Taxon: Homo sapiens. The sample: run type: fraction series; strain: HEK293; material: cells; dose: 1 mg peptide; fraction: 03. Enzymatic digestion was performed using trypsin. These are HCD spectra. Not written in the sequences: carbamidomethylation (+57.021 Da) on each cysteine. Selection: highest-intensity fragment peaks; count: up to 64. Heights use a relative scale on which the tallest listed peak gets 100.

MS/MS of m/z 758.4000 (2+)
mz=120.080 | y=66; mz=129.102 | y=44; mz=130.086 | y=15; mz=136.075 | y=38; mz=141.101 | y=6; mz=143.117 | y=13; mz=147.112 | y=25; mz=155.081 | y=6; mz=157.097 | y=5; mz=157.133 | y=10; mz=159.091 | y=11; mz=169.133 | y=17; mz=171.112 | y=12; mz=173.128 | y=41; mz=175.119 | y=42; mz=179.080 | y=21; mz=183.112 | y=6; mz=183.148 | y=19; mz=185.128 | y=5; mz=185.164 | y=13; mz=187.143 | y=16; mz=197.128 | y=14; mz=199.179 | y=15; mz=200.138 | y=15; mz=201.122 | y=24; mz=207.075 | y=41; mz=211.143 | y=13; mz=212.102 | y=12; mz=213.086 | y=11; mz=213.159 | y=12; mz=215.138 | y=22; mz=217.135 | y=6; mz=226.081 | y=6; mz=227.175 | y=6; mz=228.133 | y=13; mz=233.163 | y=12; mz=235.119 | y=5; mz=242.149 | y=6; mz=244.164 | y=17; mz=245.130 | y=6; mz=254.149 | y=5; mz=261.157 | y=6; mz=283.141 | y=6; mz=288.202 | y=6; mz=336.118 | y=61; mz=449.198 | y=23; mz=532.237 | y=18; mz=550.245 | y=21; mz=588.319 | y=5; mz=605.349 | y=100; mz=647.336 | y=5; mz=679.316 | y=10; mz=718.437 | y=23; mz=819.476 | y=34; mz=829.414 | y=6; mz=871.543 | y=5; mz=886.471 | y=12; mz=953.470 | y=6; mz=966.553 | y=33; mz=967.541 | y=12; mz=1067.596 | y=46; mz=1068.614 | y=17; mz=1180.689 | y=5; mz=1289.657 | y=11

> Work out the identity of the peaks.
mz,ion
175.119,y1
605.349,y5
718.437,y6
819.476,y7
966.553,y8
1067.596,y9
1180.689,y10
207.075,b1
336.118,b2
449.198,b3
550.245,b4
588.319,y5-NH3
532.237,b4-H2O
679.316,b5-H2O
179.080,a1
169.133,internal PV-CO
183.148,internal LP-CO
187.143,internal IT-CO
197.128,internal PV
211.143,internal LP
215.138,internal IT
120.080,immonium F
136.075,immonium Y

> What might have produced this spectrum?
[+43.0058]-YEITFTLPPVHR
How sure: confident, 99%
Lower-ranked matches: none found

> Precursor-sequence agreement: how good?
theoretical_mz=758.4014; error=-1.8 ppm.

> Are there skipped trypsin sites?
None.